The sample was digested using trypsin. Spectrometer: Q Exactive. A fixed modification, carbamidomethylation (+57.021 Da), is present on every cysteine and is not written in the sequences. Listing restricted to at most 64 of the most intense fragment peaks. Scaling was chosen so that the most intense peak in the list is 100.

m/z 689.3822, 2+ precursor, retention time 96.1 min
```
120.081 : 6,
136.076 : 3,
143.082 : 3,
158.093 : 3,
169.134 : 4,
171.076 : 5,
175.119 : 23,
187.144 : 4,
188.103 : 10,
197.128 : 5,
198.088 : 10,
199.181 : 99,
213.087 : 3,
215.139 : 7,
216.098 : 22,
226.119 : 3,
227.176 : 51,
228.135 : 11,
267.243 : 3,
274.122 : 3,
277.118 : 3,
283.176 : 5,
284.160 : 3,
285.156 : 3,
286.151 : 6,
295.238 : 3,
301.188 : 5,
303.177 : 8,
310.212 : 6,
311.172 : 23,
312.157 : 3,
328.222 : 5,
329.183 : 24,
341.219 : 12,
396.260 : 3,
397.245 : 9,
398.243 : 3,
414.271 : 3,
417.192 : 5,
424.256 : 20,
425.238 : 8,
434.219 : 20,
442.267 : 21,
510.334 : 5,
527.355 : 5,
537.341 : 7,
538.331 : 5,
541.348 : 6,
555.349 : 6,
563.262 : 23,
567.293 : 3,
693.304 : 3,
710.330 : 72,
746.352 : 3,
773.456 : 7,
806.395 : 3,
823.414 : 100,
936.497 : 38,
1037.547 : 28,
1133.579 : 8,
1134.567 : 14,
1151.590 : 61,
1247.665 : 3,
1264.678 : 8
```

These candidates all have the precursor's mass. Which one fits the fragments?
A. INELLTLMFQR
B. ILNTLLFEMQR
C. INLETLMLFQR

B, which is ILNTLLFEMQR.

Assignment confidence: very high, 99%
Fragment matches:
F immonium 120.081
y1-17 158.093
y1 175.119
int TL-28 187.144
int NT-28 188.103
int TL-18 197.128
int NT-18 198.088
a2 199.181
int TL 215.139
int NT 216.098
b2 227.176
int LN 228.135
int FE 277.118
y2-17 286.151
y2 303.177
int TLL-18 310.212
int LNT-18 311.172
int TLL 328.222
int LNT 329.183
b3 341.219
a4 414.271
y3-17 417.192
b4-18 424.256
b4-17 425.238
y3 434.219
b4 442.267
a5 527.355
b5-18 537.341
b5 555.349
y4 563.262
y9-18^2 567.293
y5-17 693.304
y5 710.330
y6-17 806.395
y6 823.414
y7 936.497
y8 1037.547
y9-18 1133.579
y9-17 1134.567
y9 1151.590
y10 1264.678